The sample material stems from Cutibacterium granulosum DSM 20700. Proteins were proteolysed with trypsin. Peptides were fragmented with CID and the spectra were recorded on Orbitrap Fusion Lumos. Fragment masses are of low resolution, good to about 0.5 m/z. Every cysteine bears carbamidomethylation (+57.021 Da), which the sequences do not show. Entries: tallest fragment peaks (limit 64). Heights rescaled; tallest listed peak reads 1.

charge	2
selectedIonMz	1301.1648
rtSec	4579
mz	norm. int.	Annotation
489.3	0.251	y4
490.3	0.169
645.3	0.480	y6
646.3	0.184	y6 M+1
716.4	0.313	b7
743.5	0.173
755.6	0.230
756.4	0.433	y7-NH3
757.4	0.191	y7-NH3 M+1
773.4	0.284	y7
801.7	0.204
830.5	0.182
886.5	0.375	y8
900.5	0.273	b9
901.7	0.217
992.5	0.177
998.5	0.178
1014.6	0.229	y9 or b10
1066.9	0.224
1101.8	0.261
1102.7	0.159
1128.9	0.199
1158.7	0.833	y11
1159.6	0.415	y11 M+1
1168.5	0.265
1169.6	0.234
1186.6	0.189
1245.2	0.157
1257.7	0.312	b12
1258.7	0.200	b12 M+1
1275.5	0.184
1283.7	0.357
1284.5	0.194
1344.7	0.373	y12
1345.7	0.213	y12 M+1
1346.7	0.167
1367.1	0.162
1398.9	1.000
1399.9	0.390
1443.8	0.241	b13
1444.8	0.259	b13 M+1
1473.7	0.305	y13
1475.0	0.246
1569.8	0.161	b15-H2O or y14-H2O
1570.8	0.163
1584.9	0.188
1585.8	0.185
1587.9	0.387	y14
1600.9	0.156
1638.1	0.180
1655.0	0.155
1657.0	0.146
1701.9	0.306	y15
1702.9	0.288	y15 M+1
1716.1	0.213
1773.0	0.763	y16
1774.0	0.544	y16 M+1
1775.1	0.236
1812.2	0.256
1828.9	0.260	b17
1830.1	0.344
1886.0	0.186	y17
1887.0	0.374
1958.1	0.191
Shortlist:
1) IPGMLGFLANNEWGSQIQGVNDLK	99%
Mods: none; Molecular formula: C116H181N31O35S; Error: +3.6 ppm; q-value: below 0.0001; Protein: Cytochrome BD ubiquinol oxidase subunit I (L860_09385, A0A9X5R0J7); Species: Cutibacterium granulosum; Order not shown by the fragments: I1-F7, G14-Q16, G19-V20, N21-K24